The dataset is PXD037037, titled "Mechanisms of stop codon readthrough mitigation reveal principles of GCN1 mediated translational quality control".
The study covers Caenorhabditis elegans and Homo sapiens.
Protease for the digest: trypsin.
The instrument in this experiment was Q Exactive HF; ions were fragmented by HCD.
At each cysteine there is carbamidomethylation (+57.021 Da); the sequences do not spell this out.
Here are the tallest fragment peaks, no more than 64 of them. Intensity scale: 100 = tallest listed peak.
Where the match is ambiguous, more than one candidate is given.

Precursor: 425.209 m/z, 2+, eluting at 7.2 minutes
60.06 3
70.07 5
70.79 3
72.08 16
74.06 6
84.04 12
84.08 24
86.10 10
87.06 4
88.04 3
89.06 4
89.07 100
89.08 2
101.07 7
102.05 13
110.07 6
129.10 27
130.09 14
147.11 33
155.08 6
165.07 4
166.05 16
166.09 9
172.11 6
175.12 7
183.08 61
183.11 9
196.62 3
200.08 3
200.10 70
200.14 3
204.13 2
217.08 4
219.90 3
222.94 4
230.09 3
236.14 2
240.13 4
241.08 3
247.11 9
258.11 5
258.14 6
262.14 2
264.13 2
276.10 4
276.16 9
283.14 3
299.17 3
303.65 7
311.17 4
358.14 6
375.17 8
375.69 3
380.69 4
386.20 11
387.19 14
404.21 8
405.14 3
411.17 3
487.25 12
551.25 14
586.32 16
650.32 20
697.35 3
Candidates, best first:
* AQVM[Oxidation]QEK (confident)
Modifications: oxidation on M4; Chemical formula: C34H60N10O13S; Calculated monoisotopic mass: 848.4062 Da; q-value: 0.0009; Species: Homo sapiens; Measured neutral mass: 848.403 Da
Fragment matches: {"147.11": "y1", "276.16": "y2", "404.21": "y3", "551.25": "y4", "650.32": "y5", "200.10": "b2", "299.17": "b3", "129.10": "y1-18", "130.09": "y1-17", "258.14": "y2-18", "386.20": "y3-18", "387.19": "y3-17", "487.25": "y4-64", "586.32": "y5-64", "380.69": "y6-18^2", "183.08": "b2-17", "172.11": "a2", "247.11": "int VM[Oxidation]", "258.11": "int QE", "276.10": "int M[Oxidation]Q", "375.17": "int QVM[Oxidation]", "405.14": "int M[Oxidation]QE", "72.08": "Imm-V", "84.04": "Imm-E-18", "84.08": "Imm-K-17", "101.07": "Imm-Q", "102.05": "Imm-E"}